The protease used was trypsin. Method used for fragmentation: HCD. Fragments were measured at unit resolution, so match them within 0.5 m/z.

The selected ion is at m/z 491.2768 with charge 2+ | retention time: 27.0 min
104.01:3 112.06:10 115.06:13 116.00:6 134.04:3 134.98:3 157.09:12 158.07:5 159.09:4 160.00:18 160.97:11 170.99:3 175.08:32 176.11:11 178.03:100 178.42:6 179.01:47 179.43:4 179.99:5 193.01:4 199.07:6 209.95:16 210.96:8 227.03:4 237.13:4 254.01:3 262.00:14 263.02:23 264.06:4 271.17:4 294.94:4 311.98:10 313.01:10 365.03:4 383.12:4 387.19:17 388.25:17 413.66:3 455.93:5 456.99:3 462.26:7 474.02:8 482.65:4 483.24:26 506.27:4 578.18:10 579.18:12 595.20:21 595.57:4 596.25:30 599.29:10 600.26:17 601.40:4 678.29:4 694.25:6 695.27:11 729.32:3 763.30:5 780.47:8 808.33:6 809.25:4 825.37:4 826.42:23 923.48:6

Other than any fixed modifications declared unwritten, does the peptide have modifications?
None.

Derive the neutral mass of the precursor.
Mass (neutral) 980.539 Da, computed as (m/z − 1.00728) × 2.

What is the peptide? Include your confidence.
RPEPDVLR
Posterior probability: 99%

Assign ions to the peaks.
y1-H2O (157.09), y1 (175.08), b2-NH3 (237.13), b2 (254.01), y2-NH3 (271.17), b3 (383.12), y3 (387.19), b4-H2O (462.26), b5-NH3 (578.18), b5 (595.20), y5 (599.29), b6 (694.25), y7-NH3 (808.33), y7 (825.37)